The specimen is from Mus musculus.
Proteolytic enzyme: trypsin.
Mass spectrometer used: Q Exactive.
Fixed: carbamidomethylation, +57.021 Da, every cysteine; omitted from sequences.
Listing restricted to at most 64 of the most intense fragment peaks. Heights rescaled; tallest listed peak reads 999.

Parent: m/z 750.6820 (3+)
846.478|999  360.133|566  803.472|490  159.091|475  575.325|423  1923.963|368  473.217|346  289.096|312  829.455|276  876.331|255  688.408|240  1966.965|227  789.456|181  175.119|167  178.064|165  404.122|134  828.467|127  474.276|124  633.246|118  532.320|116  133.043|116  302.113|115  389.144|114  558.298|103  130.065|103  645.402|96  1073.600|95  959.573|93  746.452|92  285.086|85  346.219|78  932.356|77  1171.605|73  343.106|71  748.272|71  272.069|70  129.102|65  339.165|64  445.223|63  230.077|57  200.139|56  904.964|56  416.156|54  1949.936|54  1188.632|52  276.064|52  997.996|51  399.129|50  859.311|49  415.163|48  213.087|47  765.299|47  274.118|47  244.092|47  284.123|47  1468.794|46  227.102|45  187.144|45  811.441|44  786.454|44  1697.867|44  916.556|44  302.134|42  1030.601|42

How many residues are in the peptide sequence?
18 residues in total.

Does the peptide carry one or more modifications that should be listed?
Yes, report carbamylation on K17.

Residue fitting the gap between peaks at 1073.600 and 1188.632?
The observed gap, 115.032, agrees with the residue mass of aspartate (D), 115.027.

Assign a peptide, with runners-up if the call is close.
CQAICDQWDNLGTLTQK(+43.01)R
Confidence: 90%
Other contenders: n/a

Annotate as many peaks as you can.
133.043 -> a1; 159.091 -> imm(W); 175.119 -> y1; 230.077 -> internal-DN; 244.092 -> internal-DQ; 272.069 -> b2-17; 274.118 -> internal-WD-28; 276.064 -> internal-CD; 289.096 -> b2; 302.113 -> internal-WD; 343.106 -> b3-17; 346.219 -> y2; 360.133 -> b3; 404.122 -> internal-CDQ; 416.156 -> internal-WDN; 445.223 -> a4; 473.217 -> b4; 474.276 -> y3; 558.298 -> y4-17; 575.325 -> y4; 633.246 -> b5; 688.408 -> y5; 748.272 -> b6; 789.456 -> y6; 828.467 -> y7-18; 829.455 -> y7-17; 846.478 -> y7; 859.311 -> b7-17; 876.331 -> b7; 1073.600 -> y9; 1171.605 -> y10-17; 1188.632 -> y10